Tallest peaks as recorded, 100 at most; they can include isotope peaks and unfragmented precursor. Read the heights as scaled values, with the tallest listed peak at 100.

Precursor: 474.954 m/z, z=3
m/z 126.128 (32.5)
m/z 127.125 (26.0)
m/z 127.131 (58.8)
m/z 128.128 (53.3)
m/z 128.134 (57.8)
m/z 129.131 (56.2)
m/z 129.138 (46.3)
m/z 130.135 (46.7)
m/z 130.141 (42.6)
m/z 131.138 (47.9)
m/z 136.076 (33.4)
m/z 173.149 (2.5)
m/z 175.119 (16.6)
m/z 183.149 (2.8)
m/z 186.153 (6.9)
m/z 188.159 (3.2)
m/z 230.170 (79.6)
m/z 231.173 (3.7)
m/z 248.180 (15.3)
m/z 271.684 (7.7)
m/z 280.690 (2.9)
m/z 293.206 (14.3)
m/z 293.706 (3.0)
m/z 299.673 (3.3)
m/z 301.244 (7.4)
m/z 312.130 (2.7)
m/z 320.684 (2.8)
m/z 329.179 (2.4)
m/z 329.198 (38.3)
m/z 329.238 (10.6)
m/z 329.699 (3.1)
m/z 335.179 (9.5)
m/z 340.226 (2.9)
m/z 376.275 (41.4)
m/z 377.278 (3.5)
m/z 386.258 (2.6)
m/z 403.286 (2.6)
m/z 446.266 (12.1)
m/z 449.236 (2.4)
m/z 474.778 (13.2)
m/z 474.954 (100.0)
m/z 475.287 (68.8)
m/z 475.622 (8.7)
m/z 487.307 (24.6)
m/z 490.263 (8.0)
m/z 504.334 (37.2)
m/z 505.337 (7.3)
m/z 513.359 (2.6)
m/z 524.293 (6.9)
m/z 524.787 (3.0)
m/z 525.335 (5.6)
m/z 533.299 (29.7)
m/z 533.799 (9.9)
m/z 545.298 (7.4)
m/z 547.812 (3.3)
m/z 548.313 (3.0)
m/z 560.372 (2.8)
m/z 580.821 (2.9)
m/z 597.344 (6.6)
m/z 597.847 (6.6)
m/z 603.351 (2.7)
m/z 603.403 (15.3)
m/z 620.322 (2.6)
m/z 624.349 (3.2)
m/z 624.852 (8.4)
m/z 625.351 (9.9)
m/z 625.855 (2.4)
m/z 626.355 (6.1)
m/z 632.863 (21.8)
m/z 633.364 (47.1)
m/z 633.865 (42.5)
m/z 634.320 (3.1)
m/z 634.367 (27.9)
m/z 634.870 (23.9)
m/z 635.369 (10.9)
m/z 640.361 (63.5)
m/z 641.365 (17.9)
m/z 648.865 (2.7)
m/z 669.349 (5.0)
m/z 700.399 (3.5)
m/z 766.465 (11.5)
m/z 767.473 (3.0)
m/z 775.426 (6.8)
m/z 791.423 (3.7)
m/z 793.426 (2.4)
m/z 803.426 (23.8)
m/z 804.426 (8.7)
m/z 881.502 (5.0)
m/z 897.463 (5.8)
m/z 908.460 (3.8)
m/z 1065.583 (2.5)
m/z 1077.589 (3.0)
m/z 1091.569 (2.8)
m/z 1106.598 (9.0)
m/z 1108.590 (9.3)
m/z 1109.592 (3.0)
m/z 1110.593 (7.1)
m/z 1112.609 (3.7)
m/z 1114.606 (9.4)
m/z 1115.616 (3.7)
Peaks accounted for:
- y1, 376.275
- y2, 504.334
- y3, 603.403
- y4, 766.465
- y7^2, 547.812
- b1, 329.238
- b2, 386.258
- b3^2, 271.684
- b4^2, 329.198
- b7^2, 524.293
- y2-NH3, 487.307
- y7-NH3, 1077.589
- b3-NH3, 525.335
- b4-NH3, 640.361
- b4-NH3^2, 320.684
- b5-NH3, 803.426
- a1, 301.244
- parent^3, 474.954
- Y immonium, 136.076
- intact tag, 230.170
- reporter ion, 126.128
- reporter ion, 127.125
- reporter ion, 127.131
- reporter ion, 128.128
- reporter ion, 128.134
- reporter ion, 129.131
- reporter ion, 129.138
- reporter ion, 130.135
- reporter ion, 130.141
- reporter ion, 131.138
- intact tag isotope, 231.173
- b4^2 isotope, 329.699
- y1 isotope, 377.278
- parent^3 isotope, 475.287
- parent^3 2nd isotope, 475.622
- y2 isotope, 505.337
- y7^2 isotope, 548.313
- b4-NH3 isotope, 641.365
- y4 isotope, 767.473
- b5-NH3 isotope, 804.426
Likeliest peptide: (+229.16)-VGRDYVQK(+229.16) (prob. 99%)
Molecular formula: C58[13C]8H109N15[15N]2O17 | Calculated monoisotopic mass: 1421.8396 Da | Intensity explained: 69% | Bond coverage: 7 of 7 | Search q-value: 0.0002

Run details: Sample origin: Homo sapiens. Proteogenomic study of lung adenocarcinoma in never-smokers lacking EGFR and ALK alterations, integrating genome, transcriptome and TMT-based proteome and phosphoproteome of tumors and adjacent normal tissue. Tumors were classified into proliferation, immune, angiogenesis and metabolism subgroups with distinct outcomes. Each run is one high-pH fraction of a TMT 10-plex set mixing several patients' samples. Proteins were digested with trypsin. The instrument in this experiment was Q Exactive; ions were fragmented by HCD.